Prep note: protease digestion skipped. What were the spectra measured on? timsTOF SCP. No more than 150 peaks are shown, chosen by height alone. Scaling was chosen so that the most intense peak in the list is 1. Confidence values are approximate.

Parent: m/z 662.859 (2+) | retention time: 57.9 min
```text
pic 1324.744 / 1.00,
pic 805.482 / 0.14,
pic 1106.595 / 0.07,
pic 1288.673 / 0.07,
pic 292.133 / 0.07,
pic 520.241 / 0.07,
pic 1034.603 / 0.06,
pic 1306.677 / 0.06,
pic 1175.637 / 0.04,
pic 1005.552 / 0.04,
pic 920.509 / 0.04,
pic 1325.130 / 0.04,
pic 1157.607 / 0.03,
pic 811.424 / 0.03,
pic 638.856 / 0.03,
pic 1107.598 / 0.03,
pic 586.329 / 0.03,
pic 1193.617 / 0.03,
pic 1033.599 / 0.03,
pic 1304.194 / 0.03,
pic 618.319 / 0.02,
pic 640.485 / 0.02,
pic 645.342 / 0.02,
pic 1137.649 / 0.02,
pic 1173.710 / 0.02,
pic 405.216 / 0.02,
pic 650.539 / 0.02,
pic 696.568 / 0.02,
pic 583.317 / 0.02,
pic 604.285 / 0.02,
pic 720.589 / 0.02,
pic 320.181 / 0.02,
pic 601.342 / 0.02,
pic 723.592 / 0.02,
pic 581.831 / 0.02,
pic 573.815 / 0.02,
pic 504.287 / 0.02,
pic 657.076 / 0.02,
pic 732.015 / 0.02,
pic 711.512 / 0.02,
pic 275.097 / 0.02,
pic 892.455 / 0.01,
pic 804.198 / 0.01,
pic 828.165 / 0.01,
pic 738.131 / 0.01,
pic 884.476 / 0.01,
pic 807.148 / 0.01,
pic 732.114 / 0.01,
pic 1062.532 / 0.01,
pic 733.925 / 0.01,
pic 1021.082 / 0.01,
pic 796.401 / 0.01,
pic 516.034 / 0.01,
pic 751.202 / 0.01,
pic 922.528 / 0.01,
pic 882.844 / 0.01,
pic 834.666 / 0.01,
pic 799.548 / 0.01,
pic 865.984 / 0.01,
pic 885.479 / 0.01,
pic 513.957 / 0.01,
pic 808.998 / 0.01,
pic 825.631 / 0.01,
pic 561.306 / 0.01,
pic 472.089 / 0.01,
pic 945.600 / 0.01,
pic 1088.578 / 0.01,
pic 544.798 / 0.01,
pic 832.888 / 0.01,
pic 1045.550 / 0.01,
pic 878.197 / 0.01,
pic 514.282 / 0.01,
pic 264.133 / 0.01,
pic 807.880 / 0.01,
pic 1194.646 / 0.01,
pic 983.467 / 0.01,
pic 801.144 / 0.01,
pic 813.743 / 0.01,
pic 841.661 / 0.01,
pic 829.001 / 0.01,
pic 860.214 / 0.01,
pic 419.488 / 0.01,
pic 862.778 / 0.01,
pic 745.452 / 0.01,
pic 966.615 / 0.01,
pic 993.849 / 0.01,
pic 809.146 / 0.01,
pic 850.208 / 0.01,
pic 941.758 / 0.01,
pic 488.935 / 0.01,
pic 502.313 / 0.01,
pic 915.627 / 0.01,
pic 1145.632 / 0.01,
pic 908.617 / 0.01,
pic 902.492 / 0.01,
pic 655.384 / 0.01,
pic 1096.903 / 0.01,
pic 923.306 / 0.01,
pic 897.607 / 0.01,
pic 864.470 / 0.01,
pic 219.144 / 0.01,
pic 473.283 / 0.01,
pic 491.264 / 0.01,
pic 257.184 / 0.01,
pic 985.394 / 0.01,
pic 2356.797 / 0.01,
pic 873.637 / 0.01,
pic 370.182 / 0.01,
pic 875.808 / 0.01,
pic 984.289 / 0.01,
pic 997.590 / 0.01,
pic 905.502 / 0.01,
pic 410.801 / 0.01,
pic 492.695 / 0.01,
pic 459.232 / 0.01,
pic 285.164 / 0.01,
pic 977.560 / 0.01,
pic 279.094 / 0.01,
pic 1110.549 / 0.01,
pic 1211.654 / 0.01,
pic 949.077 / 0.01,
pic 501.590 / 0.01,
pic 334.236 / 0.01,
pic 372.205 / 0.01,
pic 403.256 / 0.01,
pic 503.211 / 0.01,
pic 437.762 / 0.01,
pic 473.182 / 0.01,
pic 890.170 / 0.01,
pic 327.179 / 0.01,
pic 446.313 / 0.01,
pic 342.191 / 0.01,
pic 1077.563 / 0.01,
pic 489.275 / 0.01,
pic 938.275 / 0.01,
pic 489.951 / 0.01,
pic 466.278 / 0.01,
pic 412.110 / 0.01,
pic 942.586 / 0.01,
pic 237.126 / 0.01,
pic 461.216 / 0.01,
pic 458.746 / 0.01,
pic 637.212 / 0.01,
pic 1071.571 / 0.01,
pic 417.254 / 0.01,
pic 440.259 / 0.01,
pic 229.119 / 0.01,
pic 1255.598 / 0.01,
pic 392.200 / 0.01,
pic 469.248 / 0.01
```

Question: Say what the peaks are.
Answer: a2+ 264.133, b2-NH3+ 275.097, b2+ 292.133, y3+ 320.181, y7++ 403.256, b3+ 405.216, b4-NH3+ 503.211, b4+ 520.241, b9-H2O++ 544.798, y7+ 805.482, a7+ 864.470, b7+ 892.455, y8-H2O+ 902.492, y8+ 920.509, a8+ 977.560, b8+ 1005.552, y9+ 1033.599, b9-H2O+ 1088.578, b9+ 1106.595, b9+ isotope 1107.598, b10-H2O+ 1175.637, b10+ 1193.617

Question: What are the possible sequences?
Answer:
1. YQLDPKFITSI: firm